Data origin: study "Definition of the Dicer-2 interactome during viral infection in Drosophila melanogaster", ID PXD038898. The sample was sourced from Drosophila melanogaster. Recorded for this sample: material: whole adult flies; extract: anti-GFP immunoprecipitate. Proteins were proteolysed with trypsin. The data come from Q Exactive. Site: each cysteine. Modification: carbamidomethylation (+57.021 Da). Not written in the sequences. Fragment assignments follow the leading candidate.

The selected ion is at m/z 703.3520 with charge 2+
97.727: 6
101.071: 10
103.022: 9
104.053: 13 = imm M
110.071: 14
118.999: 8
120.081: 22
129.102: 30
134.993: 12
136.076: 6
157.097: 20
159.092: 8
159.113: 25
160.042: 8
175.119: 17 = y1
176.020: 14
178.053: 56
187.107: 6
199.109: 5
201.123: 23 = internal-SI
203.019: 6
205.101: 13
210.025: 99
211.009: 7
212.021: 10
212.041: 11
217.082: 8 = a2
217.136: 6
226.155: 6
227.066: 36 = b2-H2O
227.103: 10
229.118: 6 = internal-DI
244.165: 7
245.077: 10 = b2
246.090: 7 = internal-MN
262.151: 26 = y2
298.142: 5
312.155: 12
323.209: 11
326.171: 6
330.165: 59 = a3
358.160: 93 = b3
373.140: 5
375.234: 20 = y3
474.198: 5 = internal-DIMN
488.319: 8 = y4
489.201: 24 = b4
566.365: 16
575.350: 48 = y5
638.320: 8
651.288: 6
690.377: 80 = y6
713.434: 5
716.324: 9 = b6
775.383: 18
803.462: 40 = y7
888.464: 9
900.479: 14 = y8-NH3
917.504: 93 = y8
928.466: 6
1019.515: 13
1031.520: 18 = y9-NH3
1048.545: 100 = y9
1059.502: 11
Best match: (+42.01)-SDIMNIDSIISR, probability 0.99
PTMs: acetylation on the N-terminus
Intensity explained: 57%
Backbone bonds with an ion: 10 of 11
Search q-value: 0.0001
Measured neutral mass: 1404.689 Da
Order not fixed by the main ion series: S1-D2